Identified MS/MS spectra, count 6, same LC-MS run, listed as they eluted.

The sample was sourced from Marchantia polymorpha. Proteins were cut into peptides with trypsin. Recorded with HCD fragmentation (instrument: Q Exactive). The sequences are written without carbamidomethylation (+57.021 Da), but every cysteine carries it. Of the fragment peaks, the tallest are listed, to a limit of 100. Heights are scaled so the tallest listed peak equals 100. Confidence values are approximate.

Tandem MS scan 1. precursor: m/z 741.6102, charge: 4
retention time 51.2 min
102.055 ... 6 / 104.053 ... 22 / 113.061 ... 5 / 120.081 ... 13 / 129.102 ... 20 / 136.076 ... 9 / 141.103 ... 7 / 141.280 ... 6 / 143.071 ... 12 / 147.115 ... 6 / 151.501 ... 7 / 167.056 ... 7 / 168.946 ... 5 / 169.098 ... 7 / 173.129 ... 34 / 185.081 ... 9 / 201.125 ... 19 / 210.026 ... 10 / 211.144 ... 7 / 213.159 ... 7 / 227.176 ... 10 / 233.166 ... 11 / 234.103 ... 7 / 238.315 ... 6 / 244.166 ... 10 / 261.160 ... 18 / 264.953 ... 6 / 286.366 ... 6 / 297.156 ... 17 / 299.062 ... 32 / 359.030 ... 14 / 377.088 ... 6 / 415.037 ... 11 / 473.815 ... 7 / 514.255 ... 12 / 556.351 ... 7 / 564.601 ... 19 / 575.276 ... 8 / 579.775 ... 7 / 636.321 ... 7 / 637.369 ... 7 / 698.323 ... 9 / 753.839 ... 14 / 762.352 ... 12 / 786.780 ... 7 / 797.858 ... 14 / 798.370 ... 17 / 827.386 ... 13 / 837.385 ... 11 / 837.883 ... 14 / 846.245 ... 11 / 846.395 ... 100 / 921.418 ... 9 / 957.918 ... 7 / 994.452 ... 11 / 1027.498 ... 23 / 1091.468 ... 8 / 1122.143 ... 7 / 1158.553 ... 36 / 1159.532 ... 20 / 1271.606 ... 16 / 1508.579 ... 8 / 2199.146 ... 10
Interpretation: TVLRPESEDMLPAQASDKGTSESQNGSK isolated at M+1 [fairly confident]
Fragment matches: 102.055 (imm. E); 104.053 (imm. M); 129.102 (y1-H2O); 141.103 (internal-PA-CO); 147.115 (y1); 169.098 (internal-PA); 173.129 (a2); 201.125 (b2); 211.144 (internal-LP); 213.159 (internal-VL); 297.156 (internal-PAQ); 514.255 (b9++); 564.601 (y17+++); 579.775 (b10++); 636.321 (b11++); 698.323 (y14++); 753.839 (y15-NH3++); 762.352 (y15++); 797.858 (y16++); 837.385 (y17-H2O++); 837.883 (y17-NH3++); 846.395 (y17++); 921.418 (y26+++); 994.452 (y10); 1027.498 (b9); 1158.553 (b10); 1271.606 (b11)

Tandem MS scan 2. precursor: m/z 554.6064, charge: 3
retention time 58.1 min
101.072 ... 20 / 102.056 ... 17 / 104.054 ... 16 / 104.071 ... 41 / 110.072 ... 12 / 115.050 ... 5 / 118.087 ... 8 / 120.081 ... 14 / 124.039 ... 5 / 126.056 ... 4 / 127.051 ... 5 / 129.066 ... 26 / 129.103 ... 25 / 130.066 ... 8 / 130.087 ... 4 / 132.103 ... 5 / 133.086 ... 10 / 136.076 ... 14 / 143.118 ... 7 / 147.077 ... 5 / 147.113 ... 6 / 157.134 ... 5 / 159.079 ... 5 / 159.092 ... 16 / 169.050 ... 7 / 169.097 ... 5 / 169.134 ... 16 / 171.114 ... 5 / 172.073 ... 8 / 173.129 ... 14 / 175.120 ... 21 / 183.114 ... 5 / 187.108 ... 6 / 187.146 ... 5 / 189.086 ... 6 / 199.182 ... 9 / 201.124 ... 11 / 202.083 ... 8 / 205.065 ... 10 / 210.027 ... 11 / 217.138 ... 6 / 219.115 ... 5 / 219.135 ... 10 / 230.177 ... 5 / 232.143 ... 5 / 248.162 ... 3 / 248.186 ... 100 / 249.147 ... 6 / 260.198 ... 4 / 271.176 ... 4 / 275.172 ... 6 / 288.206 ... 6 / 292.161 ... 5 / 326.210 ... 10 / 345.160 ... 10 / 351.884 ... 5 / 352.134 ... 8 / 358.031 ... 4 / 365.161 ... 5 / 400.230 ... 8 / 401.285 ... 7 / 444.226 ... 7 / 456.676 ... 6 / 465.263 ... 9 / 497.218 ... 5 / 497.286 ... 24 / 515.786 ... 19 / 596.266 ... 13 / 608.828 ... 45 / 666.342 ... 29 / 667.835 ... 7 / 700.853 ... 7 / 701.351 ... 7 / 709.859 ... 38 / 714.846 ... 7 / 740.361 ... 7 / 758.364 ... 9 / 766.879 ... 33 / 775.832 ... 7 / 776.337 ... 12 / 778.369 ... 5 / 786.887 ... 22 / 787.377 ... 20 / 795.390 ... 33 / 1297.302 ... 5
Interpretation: AGNSDWTRDQELLR isolated at M+1 [confident]
Fragment matches: 101.072 (a2); 102.056 (imm. E); 129.066 (b2); 159.092 (imm. W); 175.120 (y1); 271.176 (y2-NH3); 288.206 (y2); 401.285 (y3); 465.263 (y7++); 515.786 (y8++); 608.828 (y9++); 666.342 (y10++); 700.853 (y11-H2O++); 701.351 (y11-NH3++); 709.859 (y11++); 758.364 (y12-NH3++); 766.879 (y12++); 795.390 (y13++)

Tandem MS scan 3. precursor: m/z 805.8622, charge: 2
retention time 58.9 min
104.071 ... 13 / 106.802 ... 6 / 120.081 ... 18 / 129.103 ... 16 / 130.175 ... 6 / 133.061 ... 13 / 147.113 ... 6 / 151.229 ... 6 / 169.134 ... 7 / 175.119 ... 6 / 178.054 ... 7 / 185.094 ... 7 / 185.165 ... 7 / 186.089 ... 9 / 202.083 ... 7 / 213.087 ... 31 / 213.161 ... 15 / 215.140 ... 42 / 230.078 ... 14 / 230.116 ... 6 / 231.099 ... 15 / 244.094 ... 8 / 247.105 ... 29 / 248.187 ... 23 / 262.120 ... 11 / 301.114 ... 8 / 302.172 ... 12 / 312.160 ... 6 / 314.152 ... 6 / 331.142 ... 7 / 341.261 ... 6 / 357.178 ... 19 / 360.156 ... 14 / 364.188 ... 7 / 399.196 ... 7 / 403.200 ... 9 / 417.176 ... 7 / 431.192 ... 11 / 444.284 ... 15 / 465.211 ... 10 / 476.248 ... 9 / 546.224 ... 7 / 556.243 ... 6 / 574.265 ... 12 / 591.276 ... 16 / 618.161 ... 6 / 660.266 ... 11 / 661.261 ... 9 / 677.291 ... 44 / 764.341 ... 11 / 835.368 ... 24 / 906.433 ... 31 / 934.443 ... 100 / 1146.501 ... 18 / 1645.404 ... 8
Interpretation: GGTNRYDAVPDFANN [fairly confident]
Fragment matches: 120.081 (imm. F); 133.061 (y1); 230.078 (y2-NH3); 247.105 (y2); 301.114 (y3-NH3); 360.156 (internal-PDF); 431.192 (internal-PDFA); 465.211 (y4); 660.266 (y6-NH3); 677.291 (y6); 764.341 (b7); 835.368 (b8); 934.443 (b9)

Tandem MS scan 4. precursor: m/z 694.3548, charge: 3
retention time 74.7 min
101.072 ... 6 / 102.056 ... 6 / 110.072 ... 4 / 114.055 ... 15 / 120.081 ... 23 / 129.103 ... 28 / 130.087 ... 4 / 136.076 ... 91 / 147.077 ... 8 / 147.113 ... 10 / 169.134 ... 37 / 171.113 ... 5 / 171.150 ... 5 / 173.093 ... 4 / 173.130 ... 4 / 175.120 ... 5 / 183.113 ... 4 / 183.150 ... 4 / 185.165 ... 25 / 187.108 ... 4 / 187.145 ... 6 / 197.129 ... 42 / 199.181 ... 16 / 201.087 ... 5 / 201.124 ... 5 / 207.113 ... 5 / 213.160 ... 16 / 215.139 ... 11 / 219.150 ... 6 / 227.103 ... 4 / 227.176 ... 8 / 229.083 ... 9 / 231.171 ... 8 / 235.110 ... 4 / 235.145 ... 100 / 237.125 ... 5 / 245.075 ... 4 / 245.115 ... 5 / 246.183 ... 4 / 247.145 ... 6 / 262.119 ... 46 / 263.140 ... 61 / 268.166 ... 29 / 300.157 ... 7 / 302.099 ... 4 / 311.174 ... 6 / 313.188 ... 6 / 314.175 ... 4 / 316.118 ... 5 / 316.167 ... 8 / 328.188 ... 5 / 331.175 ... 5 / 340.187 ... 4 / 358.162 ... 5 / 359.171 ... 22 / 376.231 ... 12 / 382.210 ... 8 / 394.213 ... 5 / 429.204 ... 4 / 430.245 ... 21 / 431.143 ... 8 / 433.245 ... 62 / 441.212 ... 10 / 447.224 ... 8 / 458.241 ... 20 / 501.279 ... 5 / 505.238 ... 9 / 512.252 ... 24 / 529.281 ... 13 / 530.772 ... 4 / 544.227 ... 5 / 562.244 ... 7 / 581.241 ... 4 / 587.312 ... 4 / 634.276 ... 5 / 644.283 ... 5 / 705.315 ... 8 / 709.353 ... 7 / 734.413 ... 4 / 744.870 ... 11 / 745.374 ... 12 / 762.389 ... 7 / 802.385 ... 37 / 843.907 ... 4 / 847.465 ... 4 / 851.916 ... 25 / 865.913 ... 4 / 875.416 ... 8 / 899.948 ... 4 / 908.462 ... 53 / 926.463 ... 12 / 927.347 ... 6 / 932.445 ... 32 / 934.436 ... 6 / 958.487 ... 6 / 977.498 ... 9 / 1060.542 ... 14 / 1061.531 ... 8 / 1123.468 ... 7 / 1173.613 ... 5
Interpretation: YVLVDADELKGGLAEENSR isolated at M+3 [confident]
Fragment matches: 102.056 (imm. E); 136.076 (imm. Y); 175.120 (y1); 235.145 (a2); 263.140 (b2); 302.099 (internal-DAD); 328.188 (internal-LVD); 358.162 (internal-DEL); 359.171 (y3-NH3); 429.204 (y8-H2O++); 431.143 (internal-DADE); 505.238 (y4); 530.772 (y10++); 587.312 (y11++); 634.276 (y5); 705.315 (y6); 709.353 (y13++); 744.870 (y14++); 745.374 (y14++ isotope); 802.385 (y15++); 875.416 (y8); 899.948 (b17-H2O++); 908.462 (y17++); 932.445 (y9); 1060.542 (y10); 1173.613 (y11)

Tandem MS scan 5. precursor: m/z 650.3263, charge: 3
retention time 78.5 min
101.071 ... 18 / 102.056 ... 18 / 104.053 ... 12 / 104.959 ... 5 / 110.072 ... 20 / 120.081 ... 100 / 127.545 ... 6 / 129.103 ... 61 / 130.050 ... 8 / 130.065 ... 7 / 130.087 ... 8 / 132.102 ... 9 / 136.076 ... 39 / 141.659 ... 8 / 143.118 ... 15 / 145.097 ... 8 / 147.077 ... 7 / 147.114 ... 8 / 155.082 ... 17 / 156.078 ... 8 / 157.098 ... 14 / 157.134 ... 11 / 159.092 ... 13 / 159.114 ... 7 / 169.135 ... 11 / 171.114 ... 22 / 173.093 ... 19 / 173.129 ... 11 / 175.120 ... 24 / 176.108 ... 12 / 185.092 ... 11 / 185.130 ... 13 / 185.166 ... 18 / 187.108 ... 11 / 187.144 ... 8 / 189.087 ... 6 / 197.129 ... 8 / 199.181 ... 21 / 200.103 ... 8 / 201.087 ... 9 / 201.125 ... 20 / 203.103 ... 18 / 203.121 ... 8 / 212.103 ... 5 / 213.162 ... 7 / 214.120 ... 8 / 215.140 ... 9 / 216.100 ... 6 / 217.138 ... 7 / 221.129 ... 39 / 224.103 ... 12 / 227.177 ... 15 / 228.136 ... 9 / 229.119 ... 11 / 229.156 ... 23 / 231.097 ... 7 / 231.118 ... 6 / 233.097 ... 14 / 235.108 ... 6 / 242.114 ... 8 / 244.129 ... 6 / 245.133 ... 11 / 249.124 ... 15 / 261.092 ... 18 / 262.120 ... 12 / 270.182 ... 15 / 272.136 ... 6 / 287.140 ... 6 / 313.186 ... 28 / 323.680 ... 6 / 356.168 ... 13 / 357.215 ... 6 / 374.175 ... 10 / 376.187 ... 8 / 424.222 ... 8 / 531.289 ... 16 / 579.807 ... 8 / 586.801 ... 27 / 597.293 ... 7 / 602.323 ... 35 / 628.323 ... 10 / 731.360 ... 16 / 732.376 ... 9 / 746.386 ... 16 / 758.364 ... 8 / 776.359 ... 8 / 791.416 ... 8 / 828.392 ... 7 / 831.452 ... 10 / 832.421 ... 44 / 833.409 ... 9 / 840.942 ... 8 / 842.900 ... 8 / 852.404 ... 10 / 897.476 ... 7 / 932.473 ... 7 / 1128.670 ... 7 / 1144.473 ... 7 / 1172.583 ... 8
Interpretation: EMIMVATPGSVTEAELNR isolated at M+1 [fairly confident]
Fragment matches: 102.056 (a1); 104.053 (imm. M); 175.120 (y1); 224.103 (internal-PGS-H2O); 233.097 (a2); 242.114 (internal-PGS); 244.129 (internal-GSV); 261.092 (b2); 272.136 (y2-NH3); 356.168 (b3-H2O); 374.175 (b3); 531.289 (y4); 586.801 (y11++); 602.323 (y5); 628.323 (y12-H2O++); 731.360 (y6); 758.364 (b7-H2O); 776.359 (b7); 832.421 (y7); 1172.583 (y11)

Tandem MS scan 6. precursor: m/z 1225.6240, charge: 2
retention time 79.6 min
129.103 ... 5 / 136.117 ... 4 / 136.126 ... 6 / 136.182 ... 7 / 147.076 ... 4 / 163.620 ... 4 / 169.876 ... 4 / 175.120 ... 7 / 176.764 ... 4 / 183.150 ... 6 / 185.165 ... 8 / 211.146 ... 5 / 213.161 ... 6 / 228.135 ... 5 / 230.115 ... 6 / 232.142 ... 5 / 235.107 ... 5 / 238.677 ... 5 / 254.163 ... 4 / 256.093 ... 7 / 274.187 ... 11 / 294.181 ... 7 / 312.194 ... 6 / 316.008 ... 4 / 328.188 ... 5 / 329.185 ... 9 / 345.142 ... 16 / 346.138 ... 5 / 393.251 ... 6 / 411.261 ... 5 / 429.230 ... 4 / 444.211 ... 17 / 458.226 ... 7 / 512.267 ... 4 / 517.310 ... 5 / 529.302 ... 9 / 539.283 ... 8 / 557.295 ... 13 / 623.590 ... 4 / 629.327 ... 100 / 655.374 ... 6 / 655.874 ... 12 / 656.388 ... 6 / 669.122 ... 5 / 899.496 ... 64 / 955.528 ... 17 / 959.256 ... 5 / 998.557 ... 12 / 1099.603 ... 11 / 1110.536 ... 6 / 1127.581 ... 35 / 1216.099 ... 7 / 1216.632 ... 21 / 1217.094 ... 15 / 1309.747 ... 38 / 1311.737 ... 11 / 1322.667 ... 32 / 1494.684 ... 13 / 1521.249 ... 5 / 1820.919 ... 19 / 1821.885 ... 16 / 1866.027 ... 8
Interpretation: RPIVFLNDGDPVPEGVDPEEVR isolated at M+1 [fairly confident]
Fragment matches: 175.120 (y1); 254.163 (b2); 274.187 (y2); 294.181 (internal-PVP); 629.327 (y5); 955.528 (b8); 1110.536 (b10-NH3); 1127.581 (b10); 1216.099 (precursor-H2O++); 1216.632 (precursor-NH3++); 1322.667 (y12); 1494.684 (y14); 1820.919 (b17)